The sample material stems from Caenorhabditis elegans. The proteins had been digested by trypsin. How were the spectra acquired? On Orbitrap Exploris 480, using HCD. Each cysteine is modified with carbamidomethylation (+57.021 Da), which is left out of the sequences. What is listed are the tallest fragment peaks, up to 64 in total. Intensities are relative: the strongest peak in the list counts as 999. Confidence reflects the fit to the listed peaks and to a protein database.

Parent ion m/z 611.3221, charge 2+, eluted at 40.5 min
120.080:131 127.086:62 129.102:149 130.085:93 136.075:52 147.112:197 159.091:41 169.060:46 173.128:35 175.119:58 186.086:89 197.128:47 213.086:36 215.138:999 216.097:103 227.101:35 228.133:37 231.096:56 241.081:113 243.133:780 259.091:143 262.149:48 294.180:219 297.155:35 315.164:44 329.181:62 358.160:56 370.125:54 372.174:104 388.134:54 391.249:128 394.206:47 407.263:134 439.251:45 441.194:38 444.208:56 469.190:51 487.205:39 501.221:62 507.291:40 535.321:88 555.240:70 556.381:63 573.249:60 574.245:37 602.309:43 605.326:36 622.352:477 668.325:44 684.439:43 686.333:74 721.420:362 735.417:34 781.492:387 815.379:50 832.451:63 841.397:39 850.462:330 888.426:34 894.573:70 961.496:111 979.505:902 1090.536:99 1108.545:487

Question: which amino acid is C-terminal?
Lysine (K)

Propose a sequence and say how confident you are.
IEEEVSQIFK
Certainty: 0.99

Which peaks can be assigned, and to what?
y1+ = 147.112, y2+ = 294.180, y3+ = 407.263, y4+ = 535.321, y5+ = 622.352, y6+ = 721.420, y7+ = 850.462, y8+ = 979.505, y9+ = 1108.545, b2+ = 243.133, b3+ = 372.174, b4+ = 501.221, b7+ = 815.379, y1-H2O+ = 129.102, y1-NH3+ = 130.085, y5-NH3+ = 605.326, y7-H2O+ = 832.451, y8-H2O+ = 961.496, y9-H2O+ = 1090.536, a2+ = 215.138, precursor-H2O++ = 602.309, internal SQ = 216.097, internal EE-CO = 231.096, internal EE-H2O = 241.081, internal EE = 259.091, internal VSQ-H2O = 297.155, internal VSQ = 315.164, internal SQI = 329.181, internal EEV = 358.160, internal EEE-H2O = 370.125, internal EEE = 388.134, internal EVSQ = 444.208, imm. F = 120.080